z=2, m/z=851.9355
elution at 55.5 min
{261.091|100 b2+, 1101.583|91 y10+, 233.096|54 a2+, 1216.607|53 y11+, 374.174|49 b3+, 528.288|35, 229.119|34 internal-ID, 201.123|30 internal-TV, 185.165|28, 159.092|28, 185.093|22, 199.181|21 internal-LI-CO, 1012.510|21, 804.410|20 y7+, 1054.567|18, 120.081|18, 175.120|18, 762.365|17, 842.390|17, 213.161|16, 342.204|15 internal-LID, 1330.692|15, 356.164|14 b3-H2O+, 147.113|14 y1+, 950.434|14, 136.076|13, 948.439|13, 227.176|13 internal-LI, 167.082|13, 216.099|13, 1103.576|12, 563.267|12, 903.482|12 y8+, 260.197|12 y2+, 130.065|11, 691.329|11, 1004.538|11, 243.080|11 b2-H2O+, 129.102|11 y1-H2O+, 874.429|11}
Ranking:
- EMLIDPTVENSVDLK | confident
Calculated mass: 1701.8495 Da
Backbone bonds with an ion: 8 of 14
Order not shown by the fragments: E1-M2, P6-T7, E9-D13

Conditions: Apparently 1 µg total protein injected on a Q Exactive with a 12 cm column at room temperature; acetic acid may have been used in extraction. The enzyme used for digestion was trypsin. Fragmentation used: HCD.